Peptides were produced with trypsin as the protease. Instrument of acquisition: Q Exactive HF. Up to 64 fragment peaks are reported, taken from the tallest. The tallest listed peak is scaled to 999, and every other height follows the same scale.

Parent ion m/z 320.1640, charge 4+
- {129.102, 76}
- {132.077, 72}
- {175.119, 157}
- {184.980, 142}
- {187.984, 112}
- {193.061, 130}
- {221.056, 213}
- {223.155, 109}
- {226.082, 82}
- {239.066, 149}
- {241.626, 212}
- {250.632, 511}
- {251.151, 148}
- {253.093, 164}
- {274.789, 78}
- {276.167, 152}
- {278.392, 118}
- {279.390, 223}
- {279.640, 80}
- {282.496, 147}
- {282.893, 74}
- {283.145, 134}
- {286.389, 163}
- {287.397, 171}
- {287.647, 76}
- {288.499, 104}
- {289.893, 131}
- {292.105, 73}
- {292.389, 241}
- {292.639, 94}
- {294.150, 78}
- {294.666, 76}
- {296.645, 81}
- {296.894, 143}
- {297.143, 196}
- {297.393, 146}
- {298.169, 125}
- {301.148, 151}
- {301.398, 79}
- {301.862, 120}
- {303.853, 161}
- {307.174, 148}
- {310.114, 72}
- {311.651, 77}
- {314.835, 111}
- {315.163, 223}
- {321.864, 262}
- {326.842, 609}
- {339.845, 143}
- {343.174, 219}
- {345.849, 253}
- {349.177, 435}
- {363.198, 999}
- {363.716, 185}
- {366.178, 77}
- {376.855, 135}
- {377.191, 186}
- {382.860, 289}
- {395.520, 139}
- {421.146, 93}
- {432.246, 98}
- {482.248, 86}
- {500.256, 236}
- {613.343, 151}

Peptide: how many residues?
Length: 11 residues.

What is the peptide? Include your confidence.
NQGDHLLHSTR (99%)

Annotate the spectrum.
{"175.12": "y1", "226.08": "b2-NH3", "241.63": "y4-H2O++", "250.63": "y4++", "276.17": "y2", "288.50": "y7+++", "298.17": "y5-H2O++", "307.17": "y5++", "310.11": "int. GDH", "326.84": "y8+++", "345.85": "y9+++", "363.20": "y3", "363.72": "y6++", "366.18": "int. DHL", "432.25": "y7++", "482.25": "y4-H2O", "500.26": "y4", "613.34": "y5"}

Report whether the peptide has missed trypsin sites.
Count: 0.

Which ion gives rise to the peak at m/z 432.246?
The identity of the m/z 432.246 peak is y7++: the last 7 residues (HLLHSTR), charge 2+.

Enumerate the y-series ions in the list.
y1, y2, y3, y4, y5, y6, y7, y8 and y9.

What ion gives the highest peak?
The ion observed at m/z 363.198 is y3. It represents the last 3 residues (STR), charge 1+.